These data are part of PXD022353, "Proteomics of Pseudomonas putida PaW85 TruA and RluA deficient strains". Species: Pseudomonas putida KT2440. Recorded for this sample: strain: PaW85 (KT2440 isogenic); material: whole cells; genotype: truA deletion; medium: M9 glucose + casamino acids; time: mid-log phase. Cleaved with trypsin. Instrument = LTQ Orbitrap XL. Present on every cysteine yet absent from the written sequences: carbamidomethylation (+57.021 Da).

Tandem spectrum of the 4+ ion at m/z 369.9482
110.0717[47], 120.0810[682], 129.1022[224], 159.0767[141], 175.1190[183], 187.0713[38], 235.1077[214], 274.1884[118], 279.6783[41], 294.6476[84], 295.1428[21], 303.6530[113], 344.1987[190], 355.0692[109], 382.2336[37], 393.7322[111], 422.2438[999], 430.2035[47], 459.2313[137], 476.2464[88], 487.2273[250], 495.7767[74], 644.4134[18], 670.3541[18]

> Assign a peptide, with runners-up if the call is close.
- SRGEGFGVEVQRR (very strong)

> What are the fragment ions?
y1 +R at 175.1190; y4^2+ +VQR at 279.6783; y5^2+ +E at 344.1987; y6^2+ +V at 393.7322; y7^2+ +G at 422.2438; y8^2+ +F at 495.7767; b4 at 430.2035; b5 +G at 487.2273; b5-H2O^2+ at 235.1077; a5 at 459.2313; internal-GE-CO at 159.0767; internal-GE at 187.0713; imm. F at 120.0810

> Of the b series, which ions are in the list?
b4 and b5.

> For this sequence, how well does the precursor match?
We calculate m/z 369.9471, so the error is +3.0 ppm.